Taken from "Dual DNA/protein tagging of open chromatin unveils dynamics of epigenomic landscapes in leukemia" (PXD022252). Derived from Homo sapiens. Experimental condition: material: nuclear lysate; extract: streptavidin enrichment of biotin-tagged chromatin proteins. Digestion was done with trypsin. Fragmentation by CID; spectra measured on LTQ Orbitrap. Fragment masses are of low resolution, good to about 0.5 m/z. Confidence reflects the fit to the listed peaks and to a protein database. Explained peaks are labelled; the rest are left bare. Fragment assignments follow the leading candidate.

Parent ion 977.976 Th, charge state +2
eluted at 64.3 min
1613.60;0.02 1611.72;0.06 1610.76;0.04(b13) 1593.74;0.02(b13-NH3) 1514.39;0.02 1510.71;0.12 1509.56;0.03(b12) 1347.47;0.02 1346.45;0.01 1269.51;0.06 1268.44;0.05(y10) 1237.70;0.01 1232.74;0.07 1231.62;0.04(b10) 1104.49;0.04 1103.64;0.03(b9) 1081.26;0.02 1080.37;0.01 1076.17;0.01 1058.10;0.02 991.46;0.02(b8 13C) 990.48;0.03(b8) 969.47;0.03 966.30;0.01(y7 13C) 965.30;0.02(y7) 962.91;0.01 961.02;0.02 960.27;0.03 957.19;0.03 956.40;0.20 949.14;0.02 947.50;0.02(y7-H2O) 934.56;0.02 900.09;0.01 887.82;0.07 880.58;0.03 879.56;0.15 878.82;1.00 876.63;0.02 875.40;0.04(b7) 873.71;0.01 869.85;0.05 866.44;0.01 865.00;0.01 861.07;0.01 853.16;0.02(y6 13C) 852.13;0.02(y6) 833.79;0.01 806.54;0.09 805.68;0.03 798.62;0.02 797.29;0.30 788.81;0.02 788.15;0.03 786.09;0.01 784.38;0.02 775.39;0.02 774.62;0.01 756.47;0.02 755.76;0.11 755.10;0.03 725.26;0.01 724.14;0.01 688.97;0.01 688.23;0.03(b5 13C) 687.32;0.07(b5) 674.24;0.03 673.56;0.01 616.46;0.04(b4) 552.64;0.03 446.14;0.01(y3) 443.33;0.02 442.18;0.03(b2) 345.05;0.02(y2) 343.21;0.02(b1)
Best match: [TMT6plex]-IVSSASTDLQDYTYY
Confidence: very likely
Other contenders: n/a
Elemental formula: C85[13C]4H132N17[15N]O31
Intensity explained: 16%
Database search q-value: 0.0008
Taxon: Homo sapiens
Observed mass: 1953.937 Da
Cleavage: one end was not made by the enzyme